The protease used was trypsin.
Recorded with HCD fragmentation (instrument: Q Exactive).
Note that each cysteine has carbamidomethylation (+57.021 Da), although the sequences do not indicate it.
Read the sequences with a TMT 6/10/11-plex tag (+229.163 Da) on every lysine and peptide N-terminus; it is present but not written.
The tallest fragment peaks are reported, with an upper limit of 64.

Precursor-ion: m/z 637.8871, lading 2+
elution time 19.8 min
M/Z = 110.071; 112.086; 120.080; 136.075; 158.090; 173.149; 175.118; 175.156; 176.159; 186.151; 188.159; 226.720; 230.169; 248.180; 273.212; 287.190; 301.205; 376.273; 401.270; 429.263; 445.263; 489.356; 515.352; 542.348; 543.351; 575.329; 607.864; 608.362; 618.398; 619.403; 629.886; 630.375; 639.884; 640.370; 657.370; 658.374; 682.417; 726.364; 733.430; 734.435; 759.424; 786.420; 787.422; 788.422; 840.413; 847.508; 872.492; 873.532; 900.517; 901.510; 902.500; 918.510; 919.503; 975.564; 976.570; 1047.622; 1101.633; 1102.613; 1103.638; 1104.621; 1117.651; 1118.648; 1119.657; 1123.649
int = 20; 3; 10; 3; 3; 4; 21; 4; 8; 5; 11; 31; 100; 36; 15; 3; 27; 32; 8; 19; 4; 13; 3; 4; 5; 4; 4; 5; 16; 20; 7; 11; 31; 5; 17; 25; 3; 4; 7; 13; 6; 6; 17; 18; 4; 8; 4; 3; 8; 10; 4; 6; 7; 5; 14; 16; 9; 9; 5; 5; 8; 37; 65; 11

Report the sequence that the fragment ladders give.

The precursor ion (m/z 637.8871, charge 2+) has a neutral mass of 1273.760 Da.

Take water plus a proton (19.018) as the start and read the y series from the C-terminus:
y1 376.273: +357.255 = K(+229.16)
y2 489.356: +113.083 = L/I
y3 618.398: +129.042 = E
y4 733.430: +115.032 = D
Gap between the last y ion and the whole peptide (MH+): 541.34 = an open gap

b series read N-terminus first; origin at a proton (1.007):
b1 301.205: +300.198 = A with the terminal +229.16
b2 429.263: +128.058 = Q
b3 542.348: +113.085 = L/I
b4 657.370: +115.022 = D
b5 786.420: +129.050 = E
Mass difference, last b ion to MH+ minus H2O: 470.34 = possibly K(+229.16) + L/I (order not shown)

The match is the peptide AQLDELK. Its calculated mass is 1273.765 Da. Telling L from I takes more than these masses.

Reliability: near certain
Explained peaks:
230.169	cleaved tag
273.212	a_1
301.205	b_1
376.273	y_1
401.270	a_2
429.263	b_2
489.356	y_2
542.348	b_3
618.398	y_3
657.370	b_4
733.430	y_4
786.420	b_5